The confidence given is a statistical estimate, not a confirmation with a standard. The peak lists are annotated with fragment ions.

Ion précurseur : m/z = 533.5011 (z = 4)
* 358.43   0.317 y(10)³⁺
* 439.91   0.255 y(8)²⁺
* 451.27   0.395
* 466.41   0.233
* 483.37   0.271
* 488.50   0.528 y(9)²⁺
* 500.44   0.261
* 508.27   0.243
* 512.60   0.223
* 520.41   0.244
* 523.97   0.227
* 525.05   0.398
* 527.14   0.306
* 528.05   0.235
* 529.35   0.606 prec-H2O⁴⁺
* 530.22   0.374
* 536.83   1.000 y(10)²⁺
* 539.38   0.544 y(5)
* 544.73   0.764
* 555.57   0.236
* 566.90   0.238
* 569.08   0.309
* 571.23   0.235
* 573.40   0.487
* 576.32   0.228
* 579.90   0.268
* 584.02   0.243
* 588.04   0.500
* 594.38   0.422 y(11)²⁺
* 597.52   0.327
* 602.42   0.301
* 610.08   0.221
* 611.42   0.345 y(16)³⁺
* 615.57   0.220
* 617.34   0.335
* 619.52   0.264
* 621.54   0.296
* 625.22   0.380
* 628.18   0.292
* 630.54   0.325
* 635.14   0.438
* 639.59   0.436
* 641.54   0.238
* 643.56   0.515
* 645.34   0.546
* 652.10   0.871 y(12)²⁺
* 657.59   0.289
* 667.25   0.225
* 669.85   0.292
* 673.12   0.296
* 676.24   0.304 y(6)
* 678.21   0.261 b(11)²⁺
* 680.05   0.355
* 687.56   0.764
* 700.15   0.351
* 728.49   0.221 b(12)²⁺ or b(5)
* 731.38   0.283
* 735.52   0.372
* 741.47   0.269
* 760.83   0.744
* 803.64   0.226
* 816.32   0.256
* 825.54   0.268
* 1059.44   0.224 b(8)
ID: WLHC[Carbamidomethyl]MTDDPPTTHPPVAR
Probability: 99%
Mods: carbamidomethylation on C4
Chemical formula: C93H139N27O27S2
Calculated monoisotopic mass: 2129.9775 Da
Error: -1.0 ppm
Intensity explained: 26%
Bonds covered: 9 of 17
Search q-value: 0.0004
Protein: NADH dehydrogenase [ubiquinone] 1 alpha subcomplex subunit 12 (NDUFA12, A0A6J0VF39)
Protein positions: 90-107
Stretches of unproven order: W1-L2, H3-T6, P14-R18

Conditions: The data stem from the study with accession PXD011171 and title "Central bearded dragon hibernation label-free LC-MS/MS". Biological source: Pogona vitticeps. Tissue homogenized in RIPA buffer with protease inhibitors, trypsin digestion, nanoLC C18 60 min gradient, Orbitrap Fusion Lumos positive DDA, HCD with ion-trap MS2, label-free quantification, Mascot search. Proteolytic enzyme: trypsin. Spectrometer: Orbitrap Fusion Lumos. The fragment scans are low resolution (about ±0.5 m/z).